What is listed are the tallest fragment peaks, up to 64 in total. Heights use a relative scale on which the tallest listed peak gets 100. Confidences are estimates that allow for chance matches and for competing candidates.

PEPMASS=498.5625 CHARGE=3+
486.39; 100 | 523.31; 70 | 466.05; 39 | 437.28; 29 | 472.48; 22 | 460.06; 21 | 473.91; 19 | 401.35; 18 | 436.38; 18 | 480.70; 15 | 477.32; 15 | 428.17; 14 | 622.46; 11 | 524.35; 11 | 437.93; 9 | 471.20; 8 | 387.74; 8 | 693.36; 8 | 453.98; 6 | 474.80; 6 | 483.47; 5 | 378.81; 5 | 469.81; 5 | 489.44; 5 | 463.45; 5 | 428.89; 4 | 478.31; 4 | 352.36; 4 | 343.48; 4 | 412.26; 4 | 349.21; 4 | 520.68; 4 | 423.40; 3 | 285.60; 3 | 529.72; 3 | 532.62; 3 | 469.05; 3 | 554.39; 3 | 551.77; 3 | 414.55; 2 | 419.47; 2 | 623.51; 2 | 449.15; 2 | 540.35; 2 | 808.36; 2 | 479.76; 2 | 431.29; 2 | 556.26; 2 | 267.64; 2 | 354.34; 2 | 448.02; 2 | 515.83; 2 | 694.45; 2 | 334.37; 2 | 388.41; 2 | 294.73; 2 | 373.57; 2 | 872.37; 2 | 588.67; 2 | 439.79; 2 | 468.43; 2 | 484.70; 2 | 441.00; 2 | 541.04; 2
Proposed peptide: RKS[+79.9663]FSDAVSSSSR
Match confidence: 70%
Other possibilities: RKSFS[+79.9663]DAVSSSSR [25%]
Precursor neutral mass: 1492.666 Da
Ions assigned for the first candidate: y_3 at 349.21, b_6-H3PO4++ at 352.36, b_7-H3PO4++ at 387.74, b_6++ at 401.35, b_7-H2O++ or b_7-NH3++ at 428.17, y_4 at 436.38, precursor-H3PO4+++ at 466.05, b_8-H2O++ at 477.32, b_9-H3PO4++ at 480.70, b_8++ at 486.39, y_5 at 523.31, y_6 at 622.46, y_6 M+1 at 623.51, y_7 at 693.36, y_7 M+1 at 694.45, y_8 at 808.36

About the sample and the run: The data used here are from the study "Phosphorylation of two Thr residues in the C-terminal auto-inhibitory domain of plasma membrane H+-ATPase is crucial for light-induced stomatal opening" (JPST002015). This one is from Arabidopsis thaliana. The sample: material: guard cell protoplasts; extract: phosphopeptides (HAMMOC enrichment). Proteins were cut into peptides with trypsin. Analysis was carried out on LTQ Orbitrap. MS2 resolution: low (0.5 m/z tolerance).